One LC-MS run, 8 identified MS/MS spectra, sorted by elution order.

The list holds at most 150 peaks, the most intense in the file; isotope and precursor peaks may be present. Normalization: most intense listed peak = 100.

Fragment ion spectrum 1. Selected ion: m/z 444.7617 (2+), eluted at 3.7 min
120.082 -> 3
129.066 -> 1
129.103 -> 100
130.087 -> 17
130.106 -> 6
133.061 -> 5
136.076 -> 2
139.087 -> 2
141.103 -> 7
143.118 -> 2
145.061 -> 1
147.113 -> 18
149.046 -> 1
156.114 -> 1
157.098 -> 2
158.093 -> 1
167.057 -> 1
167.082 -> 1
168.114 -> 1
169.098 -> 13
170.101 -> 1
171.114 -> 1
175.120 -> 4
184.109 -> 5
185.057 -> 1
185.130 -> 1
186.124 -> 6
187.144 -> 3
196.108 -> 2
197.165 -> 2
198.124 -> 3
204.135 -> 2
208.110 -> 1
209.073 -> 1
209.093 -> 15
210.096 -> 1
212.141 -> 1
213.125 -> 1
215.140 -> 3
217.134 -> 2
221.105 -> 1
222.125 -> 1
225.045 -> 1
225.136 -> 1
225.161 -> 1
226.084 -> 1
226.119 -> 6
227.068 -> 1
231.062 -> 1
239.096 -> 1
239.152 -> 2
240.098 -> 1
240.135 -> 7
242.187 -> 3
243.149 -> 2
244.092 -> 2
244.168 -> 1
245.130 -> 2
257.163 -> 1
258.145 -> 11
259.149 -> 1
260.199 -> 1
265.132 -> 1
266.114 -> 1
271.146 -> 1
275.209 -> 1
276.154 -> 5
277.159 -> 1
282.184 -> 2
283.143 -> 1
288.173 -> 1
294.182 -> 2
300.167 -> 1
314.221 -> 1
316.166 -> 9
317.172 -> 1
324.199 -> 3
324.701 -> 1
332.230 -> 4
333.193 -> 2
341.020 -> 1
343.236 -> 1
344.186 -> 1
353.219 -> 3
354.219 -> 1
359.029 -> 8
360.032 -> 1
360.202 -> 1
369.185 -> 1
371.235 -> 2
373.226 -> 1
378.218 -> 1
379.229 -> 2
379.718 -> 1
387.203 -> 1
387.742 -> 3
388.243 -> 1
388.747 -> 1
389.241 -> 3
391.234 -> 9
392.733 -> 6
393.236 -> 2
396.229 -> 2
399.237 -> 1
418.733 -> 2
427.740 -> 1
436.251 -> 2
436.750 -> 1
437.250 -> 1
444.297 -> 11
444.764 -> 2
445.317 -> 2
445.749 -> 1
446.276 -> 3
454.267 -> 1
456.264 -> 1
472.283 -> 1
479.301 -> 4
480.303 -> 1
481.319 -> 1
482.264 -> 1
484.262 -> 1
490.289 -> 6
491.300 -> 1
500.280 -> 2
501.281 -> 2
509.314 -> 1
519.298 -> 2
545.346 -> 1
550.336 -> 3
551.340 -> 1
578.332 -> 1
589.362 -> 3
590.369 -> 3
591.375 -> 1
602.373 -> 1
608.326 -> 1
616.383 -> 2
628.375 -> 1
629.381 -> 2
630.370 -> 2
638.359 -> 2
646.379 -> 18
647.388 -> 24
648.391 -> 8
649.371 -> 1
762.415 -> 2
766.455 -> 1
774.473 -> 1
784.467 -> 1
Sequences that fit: {"NKGVTLEK": "99%"}
PTMs: none
Backbone bonds with an ion: 7 of 7
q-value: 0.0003
Measured neutral mass: 887.509 Da
Explained peaks: 129.10 y1-H2O, 646.38 y6, 147.11 y1, 130.09 y1-NH3, 258.15 y2-H2O, 226.12 b2-NH3, 490.29 y4, 130.11 y1-H2O iso1, 276.15 y2, 389.24 y3, 387.74 y7++, 589.36 y5, 436.25 p-NH3++, 444.76 p++, 243.15 b2, 379.23 y7-NH3++, 500.28 b5, 371.24 y3-H2O, 472.28 y4-H2O, 259.15 y2-H2O iso1, 388.24 y7++ iso1, 300.17 b3, 225.14 b2-H2O, 388.75 y7++ iso2, 283.14 b3-NH3, 628.38 y6-H2O, 436.75 p-NH3++ iso1, 774.47 y7, 277.16 y2 iso1, 399.24 b4

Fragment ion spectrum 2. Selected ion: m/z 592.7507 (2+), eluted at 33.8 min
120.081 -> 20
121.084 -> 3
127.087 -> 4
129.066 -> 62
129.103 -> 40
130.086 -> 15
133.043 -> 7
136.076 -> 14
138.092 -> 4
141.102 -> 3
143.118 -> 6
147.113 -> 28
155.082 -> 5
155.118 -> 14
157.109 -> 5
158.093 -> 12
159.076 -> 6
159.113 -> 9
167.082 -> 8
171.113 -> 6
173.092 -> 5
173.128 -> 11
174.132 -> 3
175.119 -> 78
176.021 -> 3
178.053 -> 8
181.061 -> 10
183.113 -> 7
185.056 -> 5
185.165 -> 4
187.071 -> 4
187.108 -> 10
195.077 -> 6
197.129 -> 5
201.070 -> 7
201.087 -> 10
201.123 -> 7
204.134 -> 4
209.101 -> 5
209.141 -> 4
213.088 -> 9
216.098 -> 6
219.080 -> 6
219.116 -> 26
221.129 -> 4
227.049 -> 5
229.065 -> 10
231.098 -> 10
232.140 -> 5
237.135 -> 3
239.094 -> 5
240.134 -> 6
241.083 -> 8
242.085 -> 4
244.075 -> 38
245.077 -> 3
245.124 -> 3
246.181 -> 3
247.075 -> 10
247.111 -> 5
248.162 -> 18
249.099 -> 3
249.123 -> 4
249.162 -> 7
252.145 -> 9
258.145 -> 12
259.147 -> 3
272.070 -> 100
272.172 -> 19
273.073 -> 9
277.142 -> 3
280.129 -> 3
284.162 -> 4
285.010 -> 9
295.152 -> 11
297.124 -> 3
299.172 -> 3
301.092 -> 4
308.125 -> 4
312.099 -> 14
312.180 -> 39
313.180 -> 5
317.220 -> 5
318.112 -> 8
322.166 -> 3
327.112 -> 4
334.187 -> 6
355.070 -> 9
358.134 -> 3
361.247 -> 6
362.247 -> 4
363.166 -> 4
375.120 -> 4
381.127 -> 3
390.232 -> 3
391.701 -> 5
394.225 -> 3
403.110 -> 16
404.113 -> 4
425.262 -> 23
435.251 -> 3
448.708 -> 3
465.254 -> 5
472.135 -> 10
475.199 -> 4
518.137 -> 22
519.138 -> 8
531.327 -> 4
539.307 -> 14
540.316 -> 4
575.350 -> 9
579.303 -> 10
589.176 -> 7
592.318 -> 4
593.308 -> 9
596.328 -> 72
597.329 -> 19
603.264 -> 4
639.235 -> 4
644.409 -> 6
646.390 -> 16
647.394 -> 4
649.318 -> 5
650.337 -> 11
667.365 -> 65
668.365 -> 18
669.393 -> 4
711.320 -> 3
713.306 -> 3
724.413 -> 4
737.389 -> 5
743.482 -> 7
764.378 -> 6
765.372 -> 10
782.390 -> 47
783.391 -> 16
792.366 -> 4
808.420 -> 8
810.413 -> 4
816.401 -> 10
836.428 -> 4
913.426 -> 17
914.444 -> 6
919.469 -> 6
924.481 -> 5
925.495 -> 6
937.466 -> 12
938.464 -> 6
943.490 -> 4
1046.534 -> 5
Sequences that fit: {"(-17.03)-QC(+57.02)MDAGNLHR": "99%"}
PTMs: cyclisation to pyroglutamate on the N-terminus and carbamidomethylation on C2
Backbone bonds with an ion: 8 of 9
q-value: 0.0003
Measured neutral mass: 1183.487 Da
Explained peaks: 272.07 b2, 175.12 y1, 596.33 y5, 667.37 y6, 129.07 internal AG, 782.39 y7, 312.18 y2, 244.08 a2, 425.26 y3, 518.14 b4, 597.33 y5 iso1, 668.37 y6 iso1, 913.43 y8, 783.39 y7 iso1, 403.11 b3, 539.31 y4, 158.09 y1-NH3, 295.15 y2-NH3, 650.34 y6-NH3, 247.08 internal MD, 579.30 y5-NH3, 765.37 y7-NH3, 273.07 b2 iso1, 519.14 b4 iso1, 318.11 internal MDA, 133.04 imm. C(cam), 589.18 b5, 764.38 y7-H2O, 219.08 internal MD-CO, 159.08 internal DA-CO, 334.19 y6++, 313.18 y2 iso1, 391.70 y7++, 157.11 y1-H2O, 404.11 b3 iso1, 375.12 a3, 187.07 internal DA, 245.08 a2 iso1, 358.13 internal DAGN, 448.71 y8-NH3++

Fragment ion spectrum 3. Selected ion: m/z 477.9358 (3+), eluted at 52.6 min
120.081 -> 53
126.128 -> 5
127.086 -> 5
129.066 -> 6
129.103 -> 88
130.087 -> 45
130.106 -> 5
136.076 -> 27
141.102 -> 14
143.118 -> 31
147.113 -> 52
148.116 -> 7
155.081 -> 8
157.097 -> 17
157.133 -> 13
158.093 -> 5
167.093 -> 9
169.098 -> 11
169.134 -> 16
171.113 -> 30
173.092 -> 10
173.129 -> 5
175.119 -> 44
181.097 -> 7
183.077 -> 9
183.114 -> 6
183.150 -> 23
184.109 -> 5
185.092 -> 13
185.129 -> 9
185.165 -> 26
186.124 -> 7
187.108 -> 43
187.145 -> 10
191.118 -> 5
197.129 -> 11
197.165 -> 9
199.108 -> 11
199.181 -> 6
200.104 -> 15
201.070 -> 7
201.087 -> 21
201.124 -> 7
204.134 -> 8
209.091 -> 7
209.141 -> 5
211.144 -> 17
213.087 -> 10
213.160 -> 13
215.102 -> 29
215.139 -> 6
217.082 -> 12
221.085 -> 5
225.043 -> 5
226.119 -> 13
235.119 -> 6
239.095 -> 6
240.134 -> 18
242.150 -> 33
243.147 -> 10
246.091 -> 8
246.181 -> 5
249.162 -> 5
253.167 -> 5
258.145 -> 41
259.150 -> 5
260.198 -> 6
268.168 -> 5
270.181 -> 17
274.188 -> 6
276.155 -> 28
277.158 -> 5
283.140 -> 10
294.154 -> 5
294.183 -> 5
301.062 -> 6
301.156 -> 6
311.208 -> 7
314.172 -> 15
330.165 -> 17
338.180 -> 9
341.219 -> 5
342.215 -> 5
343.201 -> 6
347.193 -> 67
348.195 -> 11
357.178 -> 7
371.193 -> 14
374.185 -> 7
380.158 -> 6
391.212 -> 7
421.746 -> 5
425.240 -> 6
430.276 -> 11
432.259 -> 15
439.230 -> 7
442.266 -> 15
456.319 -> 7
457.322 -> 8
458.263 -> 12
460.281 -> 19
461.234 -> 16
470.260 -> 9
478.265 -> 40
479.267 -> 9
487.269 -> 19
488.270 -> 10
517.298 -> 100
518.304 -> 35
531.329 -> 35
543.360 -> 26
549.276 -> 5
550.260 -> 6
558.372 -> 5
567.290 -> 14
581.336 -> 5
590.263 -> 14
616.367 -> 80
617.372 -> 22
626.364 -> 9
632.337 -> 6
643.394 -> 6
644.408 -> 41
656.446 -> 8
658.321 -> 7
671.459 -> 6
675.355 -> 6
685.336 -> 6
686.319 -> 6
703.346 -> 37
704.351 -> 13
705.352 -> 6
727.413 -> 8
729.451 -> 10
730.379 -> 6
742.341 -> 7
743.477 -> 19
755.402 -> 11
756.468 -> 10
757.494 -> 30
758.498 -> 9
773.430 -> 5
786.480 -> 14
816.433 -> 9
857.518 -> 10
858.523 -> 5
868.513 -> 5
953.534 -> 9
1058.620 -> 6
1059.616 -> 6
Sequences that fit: {"MNKSELIVGIAEK": "99%"}
PTMs: none
Backbone bonds with an ion: 10 of 12
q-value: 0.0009
Measured neutral mass: 1430.786 Da
Explained peaks: 517.30 y5, 129.10 y1-H2O, 616.37 y6, 347.19 y3, 147.11 y1, 130.09 y1-NH3, 258.15 y2-H2O, 703.35 b6, 518.30 y5 iso1, 242.15 internal GIA, 276.16 y2, 617.37 y6 iso1, 460.28 y4, 270.18 internal IVG, 330.17 y3-NH3, 442.27 y4-H2O, 314.17 internal IAE, 590.26 b5, 371.19 internal GIAE, 704.35 b6 iso1, 458.26 internal KSEL, 348.20 y3 iso1, 729.45 y7, 816.43 b7, 246.09 b2, 374.19 b3, 148.12 y1 iso1, 686.32 b6-NH3, 705.35 b6 iso2, 675.36 a6, 1058.62 y10, 1059.62 y10 iso1, 685.34 b6-H2O, 130.11 y1-H2O iso1, 259.15 y2-H2O iso1, 277.16 y2 iso1, 341.22 internal VGIA

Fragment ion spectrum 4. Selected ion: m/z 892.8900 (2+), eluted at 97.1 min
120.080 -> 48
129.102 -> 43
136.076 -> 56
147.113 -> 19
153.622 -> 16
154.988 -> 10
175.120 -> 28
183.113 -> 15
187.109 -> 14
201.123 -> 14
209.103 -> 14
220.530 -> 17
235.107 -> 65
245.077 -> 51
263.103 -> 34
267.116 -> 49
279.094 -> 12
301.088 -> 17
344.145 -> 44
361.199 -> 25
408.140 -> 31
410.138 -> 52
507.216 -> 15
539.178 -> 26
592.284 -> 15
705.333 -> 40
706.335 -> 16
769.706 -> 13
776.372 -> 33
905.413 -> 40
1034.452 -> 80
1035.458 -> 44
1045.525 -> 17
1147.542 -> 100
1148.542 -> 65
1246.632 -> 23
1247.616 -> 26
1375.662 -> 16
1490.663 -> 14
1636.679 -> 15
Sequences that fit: {"MYDEVLEEAGGTEWR": "99%"}
PTMs: none
Backbone bonds with an ion: 10 of 14
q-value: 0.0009
Measured neutral mass: 1783.765 Da
Explained peaks: 1147.54 y10, 1034.45 y9, 1148.54 y10 iso1, 136.08 imm. Y, 410.14 b3, 245.08 internal DE, 267.12 a2, 344.15 internal DEV, 1035.46 y9 iso1, 905.41 y8, 705.33 y6, 776.37 y7, 408.14 internal YDE, 175.12 y1, 539.18 b4, 361.20 y2, 1375.66 y12, 706.34 y6 iso1, 1490.66 y13

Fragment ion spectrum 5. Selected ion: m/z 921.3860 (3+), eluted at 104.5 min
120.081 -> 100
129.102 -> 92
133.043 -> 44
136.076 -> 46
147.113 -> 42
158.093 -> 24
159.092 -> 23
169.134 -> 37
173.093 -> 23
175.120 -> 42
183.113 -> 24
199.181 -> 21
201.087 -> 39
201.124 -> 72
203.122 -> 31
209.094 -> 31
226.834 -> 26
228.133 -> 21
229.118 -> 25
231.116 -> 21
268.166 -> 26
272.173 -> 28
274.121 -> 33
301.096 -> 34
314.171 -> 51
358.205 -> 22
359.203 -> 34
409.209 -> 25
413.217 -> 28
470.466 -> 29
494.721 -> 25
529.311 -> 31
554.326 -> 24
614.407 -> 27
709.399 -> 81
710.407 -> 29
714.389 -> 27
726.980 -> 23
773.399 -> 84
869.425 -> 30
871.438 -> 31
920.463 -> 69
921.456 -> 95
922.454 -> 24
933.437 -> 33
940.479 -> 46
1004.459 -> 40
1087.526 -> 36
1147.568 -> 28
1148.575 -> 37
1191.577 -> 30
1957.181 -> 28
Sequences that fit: {"EAIIC(+57.02)C(+57.02)QC(+57.02)GVC(+57.02)EMFAC(+57.02)PM(+15.99)GLSPR": "90%"}
PTMs: carbamidomethylation on C5, carbamidomethylation on C6, carbamidomethylation on C8, carbamidomethylation on C11, carbamidomethylation on C16 and oxidation on M18
Backbone bonds with an ion: 9 of 22
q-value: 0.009
Measured neutral mass: 2761.136 Da
Explained peaks: 120.08 imm. F, 773.40 y7, 709.40 y7-CH4SO, 314.17 b3, 133.04 imm. C(cam), 175.12 y1, 1004.46 y9, 201.09 b2, 359.20 y3, 933.44 y8, 529.31 y5, 710.41 y7-CH4SO iso1, 272.17 y2, 158.09 y1-NH3, 173.09 a2, 228.13 y4-NH3++

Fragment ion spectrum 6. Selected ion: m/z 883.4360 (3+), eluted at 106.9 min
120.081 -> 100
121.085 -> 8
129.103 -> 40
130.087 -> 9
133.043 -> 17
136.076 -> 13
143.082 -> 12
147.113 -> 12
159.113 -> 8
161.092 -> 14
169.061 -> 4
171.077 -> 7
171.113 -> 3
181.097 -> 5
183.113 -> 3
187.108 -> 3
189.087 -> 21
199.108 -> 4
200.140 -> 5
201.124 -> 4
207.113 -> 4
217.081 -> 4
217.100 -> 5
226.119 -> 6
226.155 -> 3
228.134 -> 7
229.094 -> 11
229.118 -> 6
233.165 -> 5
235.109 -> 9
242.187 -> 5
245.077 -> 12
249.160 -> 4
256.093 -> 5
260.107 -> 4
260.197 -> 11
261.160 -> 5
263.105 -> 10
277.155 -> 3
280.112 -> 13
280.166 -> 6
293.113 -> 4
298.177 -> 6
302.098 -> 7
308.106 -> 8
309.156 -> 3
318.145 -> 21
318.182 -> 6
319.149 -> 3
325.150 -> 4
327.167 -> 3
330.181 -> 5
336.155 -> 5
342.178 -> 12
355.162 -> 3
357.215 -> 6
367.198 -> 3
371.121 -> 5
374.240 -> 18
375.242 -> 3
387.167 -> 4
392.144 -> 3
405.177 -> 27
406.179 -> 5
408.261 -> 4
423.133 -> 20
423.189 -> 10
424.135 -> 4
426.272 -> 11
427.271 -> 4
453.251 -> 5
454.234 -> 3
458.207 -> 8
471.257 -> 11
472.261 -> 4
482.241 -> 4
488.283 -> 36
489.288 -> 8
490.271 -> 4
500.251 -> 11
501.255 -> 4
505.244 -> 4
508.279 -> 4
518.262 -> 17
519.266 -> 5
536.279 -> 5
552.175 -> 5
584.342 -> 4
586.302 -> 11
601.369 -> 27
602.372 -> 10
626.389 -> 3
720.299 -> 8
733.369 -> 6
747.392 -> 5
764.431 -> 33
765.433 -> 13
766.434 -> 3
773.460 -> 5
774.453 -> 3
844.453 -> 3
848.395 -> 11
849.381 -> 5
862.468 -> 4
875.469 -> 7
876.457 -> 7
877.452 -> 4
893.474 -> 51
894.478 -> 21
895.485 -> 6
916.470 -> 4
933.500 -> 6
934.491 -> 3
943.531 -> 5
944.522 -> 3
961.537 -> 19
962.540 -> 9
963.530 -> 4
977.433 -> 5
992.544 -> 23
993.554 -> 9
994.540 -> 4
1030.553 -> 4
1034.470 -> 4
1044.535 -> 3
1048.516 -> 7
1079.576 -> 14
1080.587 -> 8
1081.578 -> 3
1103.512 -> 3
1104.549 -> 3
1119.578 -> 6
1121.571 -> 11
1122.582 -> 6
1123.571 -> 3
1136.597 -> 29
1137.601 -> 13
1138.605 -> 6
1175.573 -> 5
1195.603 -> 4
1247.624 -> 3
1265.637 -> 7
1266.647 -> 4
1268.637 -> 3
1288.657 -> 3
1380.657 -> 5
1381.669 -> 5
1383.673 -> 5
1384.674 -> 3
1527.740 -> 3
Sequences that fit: {"STFSIKPTVC(+57.02)FDEGSVEYLNNLK": "99%"}
PTMs: carbamidomethylation on C10
Backbone bonds with an ion: 18 of 22
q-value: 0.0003
Measured neutral mass: 2647.286 Da
Explained peaks: 120.08 imm. F, 893.47 y7, 129.10 y1-H2O, 488.28 y4, 764.43 y6, 1136.60 y10, 405.18 b4-H2O, 601.37 y5, 992.54 y8, 189.09 b2, 894.48 y7 iso1, 318.15 b3-H2O, 423.13 internal C(+57.02)FD, 961.54 b9, 374.24 y3, 518.26 b5-H2O, 133.04 imm. C(cam), 1079.58 y9, 161.09 a2, 280.11 internal C(+57.02)F-CO, 136.08 imm. Y, 765.43 y6 iso1, 1137.60 y10 iso1, 147.11 y1, 245.08 internal DE, 342.18 internal LNN, 229.09 internal NN, 260.20 y2, 471.26 y4-NH3, 426.27 internal SIKP, 1121.57 b10, 423.19 b4, 263.11 internal FD, 602.37 y5 iso1, 962.54 b9 iso1, 993.55 y8 iso1, 235.11 internal FS, 130.09 y1-NH3, 720.30 internal PTVC(+57.02)FD, 159.11 internal SV-CO, 121.09 imm. F iso1, 458.21 internal PTVC(+57.02), 489.29 y4 iso1, 308.11 internal C(+57.02)F, 1080.59 y9 iso1, 1265.64 y11, 302.10 internal DEG, 875.47 y7-H2O, 228.13 internal LN, 171.08 b2-H2O, 298.18 internal PTV, 895.49 y7 iso2, 357.22 y3-NH3, 280.17 internal PTV-H2O, 229.12 internal VE, 1119.58 y10-NH3, 1138.61 y10 iso2, 1122.58 b10 iso1, 1383.67 b12, 1380.66 y12, 943.53 b9-H2O, 336.16 b3, 217.10 internal FS-H2O, 406.18 b4-H2O iso1, 552.18 internal C(+57.02)FDE, 1381.67 y12 iso1, 519.27 b5-H2O iso1, 242.19 y2-H2O, 200.14 internal LN-CO, 181.10 internal PT-H2O, 249.16 internal YL-CO, 862.47 b8, 201.12 internal SI, 207.11 internal FS-CO, 199.11 internal PT, 1266.65 y11 iso1, 293.11 internal EY, 424.14 internal C(+57.02)FD iso1, 260.11 internal VC(+57.02), 584.34 y5-NH3, 472.26 y4-NH3 iso1, 505.24 internal YLNN, 217.08 internal DE-CO, 1268.64 b11, 319.15 b3-H2O iso1, 1104.55 b10-NH3, 187.11 internal SV, 766.43 y6 iso2, 277.16 internal YL, 844.45 b8-H2O, 375.24 y3 iso1, 1247.62 y11-H2O, 1384.67 b12 iso1, 392.14 internal FDE, 1527.74 y13, 226.16 internal KP, 183.11 internal SI-H2O, 171.11 internal PT-CO

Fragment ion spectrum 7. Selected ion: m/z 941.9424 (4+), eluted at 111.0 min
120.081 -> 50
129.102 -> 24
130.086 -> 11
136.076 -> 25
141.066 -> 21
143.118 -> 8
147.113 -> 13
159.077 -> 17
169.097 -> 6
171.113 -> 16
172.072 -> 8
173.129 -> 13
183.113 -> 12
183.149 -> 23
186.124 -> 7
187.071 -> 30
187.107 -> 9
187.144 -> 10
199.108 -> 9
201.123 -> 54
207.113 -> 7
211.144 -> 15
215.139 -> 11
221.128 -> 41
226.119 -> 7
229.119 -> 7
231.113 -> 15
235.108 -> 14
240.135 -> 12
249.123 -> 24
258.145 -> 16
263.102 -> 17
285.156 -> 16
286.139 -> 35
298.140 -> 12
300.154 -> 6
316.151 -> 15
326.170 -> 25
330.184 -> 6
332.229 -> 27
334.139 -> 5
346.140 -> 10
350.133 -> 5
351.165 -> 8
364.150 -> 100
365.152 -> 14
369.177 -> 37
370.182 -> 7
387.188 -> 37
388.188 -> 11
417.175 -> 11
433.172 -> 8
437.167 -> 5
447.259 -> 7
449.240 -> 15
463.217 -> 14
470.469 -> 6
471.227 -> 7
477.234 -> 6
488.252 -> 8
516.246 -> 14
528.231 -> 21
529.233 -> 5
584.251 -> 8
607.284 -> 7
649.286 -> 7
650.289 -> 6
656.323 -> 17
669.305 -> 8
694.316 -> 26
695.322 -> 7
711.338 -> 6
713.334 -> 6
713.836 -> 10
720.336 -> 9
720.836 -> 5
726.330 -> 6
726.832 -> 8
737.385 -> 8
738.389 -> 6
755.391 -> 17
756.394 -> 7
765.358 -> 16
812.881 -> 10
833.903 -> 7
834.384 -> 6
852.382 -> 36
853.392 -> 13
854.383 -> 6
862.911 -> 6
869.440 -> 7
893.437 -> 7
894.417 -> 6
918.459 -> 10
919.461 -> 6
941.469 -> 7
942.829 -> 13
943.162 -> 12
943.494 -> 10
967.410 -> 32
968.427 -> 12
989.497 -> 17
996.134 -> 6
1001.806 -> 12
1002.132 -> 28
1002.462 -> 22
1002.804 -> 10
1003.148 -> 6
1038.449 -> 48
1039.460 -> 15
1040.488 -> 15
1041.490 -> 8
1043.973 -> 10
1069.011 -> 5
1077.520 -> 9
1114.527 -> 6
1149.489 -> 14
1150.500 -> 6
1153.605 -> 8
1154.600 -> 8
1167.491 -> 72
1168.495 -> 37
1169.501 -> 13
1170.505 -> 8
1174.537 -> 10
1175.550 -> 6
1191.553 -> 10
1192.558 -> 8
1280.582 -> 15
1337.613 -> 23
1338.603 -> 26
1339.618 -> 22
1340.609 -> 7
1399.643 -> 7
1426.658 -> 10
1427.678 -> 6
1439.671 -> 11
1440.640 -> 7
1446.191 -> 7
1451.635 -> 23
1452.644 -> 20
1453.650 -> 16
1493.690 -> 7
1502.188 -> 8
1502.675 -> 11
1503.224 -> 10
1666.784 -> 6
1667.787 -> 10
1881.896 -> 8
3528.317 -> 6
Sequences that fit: {"ADVTFDLPIDSDKVYASDFTLNGIEADSASC(+57.02)DGKK": "99%"}
PTMs: carbamidomethylation on C31
Backbone bonds with an ion: 19 of 34
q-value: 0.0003
Measured neutral mass: 3763.740 Da
Explained peaks: 364.15 internal TFD, 1167.49 y11, 201.12 internal VT, 120.08 imm. F, 1038.45 y10, 221.13 internal TF-CO, 369.18 b4-H2O, 1168.50 y11 iso1, 387.19 b4, 852.38 y8, 286.14 b3, 967.41 y9, 187.07 b2, 1002.13 y28+++ iso1, 332.23 y3, 694.32 y6, 326.17 internal DLP, 136.08 imm. Y, 249.12 internal TF, 129.10 y1-H2O, 1451.64 y14, 183.15 internal LP-CO, 1337.61 y13, 1002.46 y28+++ iso2, 528.23 internal PIDSD, 1452.64 y14 iso1, 656.32 internal PIDSDK, 159.08 a2, 263.10 internal FD, 765.36 y7, 285.16 internal LNG, 171.11 internal GI, 1453.65 y14 iso2, 258.15 a3, 1039.46 y10 iso1, 231.11 internal TF-H2O, 211.14 internal LP, 316.15 internal DVT, 1280.58 y12, 463.22 internal DVTF, 516.25 b5-H2O, 235.11 internal YA, 1149.49 y11-H2O, 365.15 internal TFD iso1, 853.39 y8 iso1, 1169.50 y11 iso2, 147.11 y1, 173.13 internal VT-CO, 298.14 internal DVT-H2O, 968.43 b18-NH3++, 1001.81 y28+++, 183.11 internal VT-H2O, 388.19 b4 iso1, 215.14 internal TL, 130.09 y1-NH3, 187.14 internal TL-CO, 1174.54 y22++, 1002.80 y28+++ iso3, 346.14 internal TFD-H2O, 1170.51 y11 iso3, 172.07 internal NG, 143.12 internal GI-CO, 669.31 y13++, 1502.19 y28++, 726.83 y14++ iso1, 584.25 y11++, 186.12 internal GK, 1493.69 y28-NH3++, 607.28 y5, 370.18 b4-H2O iso1, 447.26 y4, 695.32 y6 iso1, 229.12 internal DL, 649.29 b6, 207.11 internal YA-CO, 300.15 internal GIE, 1150.50 y11-H2O iso1, 726.33 y14++, 834.38 y8-H2O, 477.23 internal TFDL, 437.17 internal YASD, 529.23 internal PIDSD iso1, 350.13 internal SDF

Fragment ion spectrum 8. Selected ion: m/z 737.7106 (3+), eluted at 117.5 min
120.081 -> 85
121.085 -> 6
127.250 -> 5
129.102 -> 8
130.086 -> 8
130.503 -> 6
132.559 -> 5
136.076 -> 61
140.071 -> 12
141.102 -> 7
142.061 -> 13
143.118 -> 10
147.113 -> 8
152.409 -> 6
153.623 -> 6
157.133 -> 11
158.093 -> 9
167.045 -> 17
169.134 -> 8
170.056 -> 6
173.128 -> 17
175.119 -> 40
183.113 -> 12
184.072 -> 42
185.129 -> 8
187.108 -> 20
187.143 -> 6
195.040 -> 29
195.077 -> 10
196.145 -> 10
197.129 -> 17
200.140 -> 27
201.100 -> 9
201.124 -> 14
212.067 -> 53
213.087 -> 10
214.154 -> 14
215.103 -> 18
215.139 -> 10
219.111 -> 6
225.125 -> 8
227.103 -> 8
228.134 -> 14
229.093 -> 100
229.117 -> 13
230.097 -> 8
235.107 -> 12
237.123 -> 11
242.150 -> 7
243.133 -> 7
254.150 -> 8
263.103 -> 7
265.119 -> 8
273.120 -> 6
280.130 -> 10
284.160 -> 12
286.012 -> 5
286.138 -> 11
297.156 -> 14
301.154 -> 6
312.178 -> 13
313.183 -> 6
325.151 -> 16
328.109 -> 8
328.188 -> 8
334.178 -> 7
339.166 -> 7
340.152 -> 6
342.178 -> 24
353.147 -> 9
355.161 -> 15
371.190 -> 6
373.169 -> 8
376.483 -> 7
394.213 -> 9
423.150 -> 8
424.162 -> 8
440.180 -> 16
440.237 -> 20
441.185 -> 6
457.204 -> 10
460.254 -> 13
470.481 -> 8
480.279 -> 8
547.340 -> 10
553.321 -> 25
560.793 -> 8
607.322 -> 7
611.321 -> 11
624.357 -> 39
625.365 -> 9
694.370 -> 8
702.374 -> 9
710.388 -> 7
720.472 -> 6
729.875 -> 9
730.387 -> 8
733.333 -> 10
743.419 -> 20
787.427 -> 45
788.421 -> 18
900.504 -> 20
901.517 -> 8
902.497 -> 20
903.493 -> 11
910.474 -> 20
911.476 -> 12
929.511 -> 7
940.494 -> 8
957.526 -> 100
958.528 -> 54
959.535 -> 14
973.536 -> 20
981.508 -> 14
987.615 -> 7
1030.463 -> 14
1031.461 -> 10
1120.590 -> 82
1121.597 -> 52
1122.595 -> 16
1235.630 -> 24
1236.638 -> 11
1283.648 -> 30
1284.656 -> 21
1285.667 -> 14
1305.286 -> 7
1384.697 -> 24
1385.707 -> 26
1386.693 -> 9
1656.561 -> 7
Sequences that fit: {"NNIDVASLTYYGLYALQHR": "99%"}
PTMs: none
Backbone bonds with an ion: 14 of 18
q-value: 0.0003
Measured neutral mass: 2210.110 Da
Explained peaks: 229.09 b2, 957.53 y8, 1120.59 y9, 136.08 imm. Y, 958.53 y8 iso1, 212.07 b2-NH3, 1121.60 y9 iso1, 787.43 y6, 175.12 y1, 624.36 y5, 1283.65 y10, 200.14 internal NI-CO, 1385.71 y11 iso1, 553.32 y4, 342.18 b3, 1384.70 y11, 1284.66 y10 iso1, 900.50 y7, 187.11 internal DV-CO, 440.24 y3, 215.10 internal DV, 173.13 internal SL-CO, 197.13 internal LT-H2O, 1122.60 y9 iso2, 325.15 b3-NH3, 440.18 b4-NH3, 959.54 y8 iso2, 214.15 internal LQ-CO, 1285.67 y10 iso2, 201.12 internal SL, 228.13 internal NI, 229.12 internal ID, 312.18 y2, 235.11 internal YA, 183.11 internal SL-H2O, 237.12 internal TY-CO, 157.13 internal AL-CO, 286.14 internal DVA, 215.14 internal LT, 457.20 b4, 625.37 y5 iso1, 158.09 y1-NH3, 201.10 a2, 394.21 y6++, 328.19 internal IDV, 230.10 b2 iso1, 265.12 internal TY, 940.49 y8-NH3, 185.13 internal AL, 373.17 internal DVAS, 560.79 y9++, 242.15 internal LQ, 334.18 internal YGL, 441.19 b4-NH3 iso1, 187.14 internal LT-CO

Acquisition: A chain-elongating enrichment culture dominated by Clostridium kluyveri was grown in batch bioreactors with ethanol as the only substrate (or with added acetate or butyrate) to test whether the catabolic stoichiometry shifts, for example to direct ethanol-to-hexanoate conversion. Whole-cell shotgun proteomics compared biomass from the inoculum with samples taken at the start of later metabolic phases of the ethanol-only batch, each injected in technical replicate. Sample conditions: organism: Clostridium kluyveri-dominated enrichment culture; material: cell pellet; medium: mineral medium. Digestion of the proteins employed trypsin. For these measurements the instrument was Q Exactive and fragmentation was done by HCD.